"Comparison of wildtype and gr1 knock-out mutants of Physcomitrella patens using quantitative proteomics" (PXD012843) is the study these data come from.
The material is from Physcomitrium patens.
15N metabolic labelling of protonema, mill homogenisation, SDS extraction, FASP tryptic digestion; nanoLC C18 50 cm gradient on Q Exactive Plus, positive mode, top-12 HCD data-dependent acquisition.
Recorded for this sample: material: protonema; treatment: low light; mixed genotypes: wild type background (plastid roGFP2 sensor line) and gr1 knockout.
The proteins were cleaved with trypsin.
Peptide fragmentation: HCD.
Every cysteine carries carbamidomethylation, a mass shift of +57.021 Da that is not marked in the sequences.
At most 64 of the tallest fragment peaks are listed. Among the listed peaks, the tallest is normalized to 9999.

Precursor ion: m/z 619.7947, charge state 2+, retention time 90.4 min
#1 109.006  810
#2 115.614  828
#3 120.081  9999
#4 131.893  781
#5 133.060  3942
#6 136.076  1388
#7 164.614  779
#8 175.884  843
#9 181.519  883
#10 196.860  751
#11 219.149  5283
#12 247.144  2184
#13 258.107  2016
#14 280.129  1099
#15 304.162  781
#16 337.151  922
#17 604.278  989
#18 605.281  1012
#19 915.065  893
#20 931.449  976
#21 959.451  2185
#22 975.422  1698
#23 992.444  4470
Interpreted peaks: 133.060 y1 +N, 280.129 y2 +F, 992.444 y8, 247.144 b2 +VF, 959.451 b8, 975.422 y8-NH3, 219.149 a2, 120.081 imm(F)
Peptide matches:
1. VFTDRPNEFN [0.70]
2. anything else [0.30]